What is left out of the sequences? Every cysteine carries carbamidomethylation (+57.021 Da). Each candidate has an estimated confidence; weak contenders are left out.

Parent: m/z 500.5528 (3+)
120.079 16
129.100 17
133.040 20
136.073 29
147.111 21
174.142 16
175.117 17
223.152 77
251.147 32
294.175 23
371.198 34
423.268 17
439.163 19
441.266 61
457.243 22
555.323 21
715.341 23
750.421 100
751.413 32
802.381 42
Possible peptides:
  M[+15.9949]QYCVSCAIHSK (prob. 0.99)
Elemental formula: C61H98N18O20S3
Error: -0.1 ppm
Explained intensity: 32%
Bond coverage: 6 of 11
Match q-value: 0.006
Residues the ladder does not order: M1-Y3, C4-V5, A8-I9, H10-S11
Fragment assignments: 129.100 [y1-H2O]; 136.073 [Y immonium]; 147.111 [y1]; 371.198 [y3]; 439.163 [b3]; 555.323 [y5]; 715.341 [y6]; 802.381 [y7]

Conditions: The study identifies Nicotiana benthamiana proteins that bind RNA fragments or signal sequences involved in selective small-RNA accumulation. RNA baits were used to trap interacting proteins, which were then identified by LC-MS/MS. Sample conditions: organism: Nicotiana benthamiana. The digest was prepared with trypsin. The fragmentation method was HCD, and the measurements were made on Orbitrap Exploris 480.